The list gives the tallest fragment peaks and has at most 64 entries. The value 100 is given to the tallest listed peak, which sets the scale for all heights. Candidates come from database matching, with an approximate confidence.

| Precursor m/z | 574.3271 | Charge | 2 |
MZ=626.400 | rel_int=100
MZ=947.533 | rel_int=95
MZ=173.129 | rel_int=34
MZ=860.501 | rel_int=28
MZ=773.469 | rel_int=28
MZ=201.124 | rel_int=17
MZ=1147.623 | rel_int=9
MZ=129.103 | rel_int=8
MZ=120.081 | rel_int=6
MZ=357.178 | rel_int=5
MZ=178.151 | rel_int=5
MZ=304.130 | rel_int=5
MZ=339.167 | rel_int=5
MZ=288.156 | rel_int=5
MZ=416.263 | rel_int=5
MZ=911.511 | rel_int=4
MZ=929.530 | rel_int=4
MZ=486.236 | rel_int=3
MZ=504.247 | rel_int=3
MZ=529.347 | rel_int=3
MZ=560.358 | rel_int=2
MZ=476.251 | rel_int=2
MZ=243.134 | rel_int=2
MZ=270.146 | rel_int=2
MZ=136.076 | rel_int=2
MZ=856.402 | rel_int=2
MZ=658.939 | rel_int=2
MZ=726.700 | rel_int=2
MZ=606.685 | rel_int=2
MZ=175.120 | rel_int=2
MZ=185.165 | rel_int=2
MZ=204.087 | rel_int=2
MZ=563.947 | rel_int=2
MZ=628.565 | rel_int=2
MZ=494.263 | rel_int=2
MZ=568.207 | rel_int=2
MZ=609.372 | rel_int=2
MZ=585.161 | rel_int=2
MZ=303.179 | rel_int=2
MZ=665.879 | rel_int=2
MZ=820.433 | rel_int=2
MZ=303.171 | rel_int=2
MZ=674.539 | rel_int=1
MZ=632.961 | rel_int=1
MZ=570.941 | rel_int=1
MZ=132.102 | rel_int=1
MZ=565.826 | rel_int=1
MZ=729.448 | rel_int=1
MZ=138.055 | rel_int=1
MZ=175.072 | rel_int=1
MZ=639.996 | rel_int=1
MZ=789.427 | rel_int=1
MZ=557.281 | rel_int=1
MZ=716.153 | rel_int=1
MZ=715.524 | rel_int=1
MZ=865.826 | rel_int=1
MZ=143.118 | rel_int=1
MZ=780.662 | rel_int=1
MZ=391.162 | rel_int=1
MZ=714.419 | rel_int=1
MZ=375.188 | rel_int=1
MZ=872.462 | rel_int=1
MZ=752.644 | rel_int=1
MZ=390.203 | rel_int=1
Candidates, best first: {"SLSSFPILQR": "confident"}
PTMs: none | Calculated mass: 1146.6397 Da | Precursor error: -0.1 ppm | Matched intensity: 78% | Bonds covered: 8 of 9 | Protein: Leucine-rich repeat-containing protein 49 (LRRC49, Q8IUZ0) | Residues: 74-83 | Stretches of unproven order: S1-L2
Matched peaks: y5 = 626.40, y8 = 947.53, a2 = 173.13, y7 = 860.50, y6 = 773.47, b2 = 201.12, Imm-F = 120.08, b4-H2O = 357.18, b3 = 288.16, y3 = 416.26, y8-H2O = 929.53, b5-H2O = 504.25, y4 = 529.35, b3-H2O = 270.15, y1 = 175.12, y5-NH3 = 609.37, y2 = 303.18, int. SS = 175.07, b4 = 375.19

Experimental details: Sampled organism(s): Homo sapiens. Conditions of this sample: strain: ECN90 beta-cell line; material: pancreatic beta cells; treatment: interferon-alpha; fraction: odd HPLC fractions pool. The peptides under study were measured in the absence of a protease digestion step. Instrument: Q Exactive HF.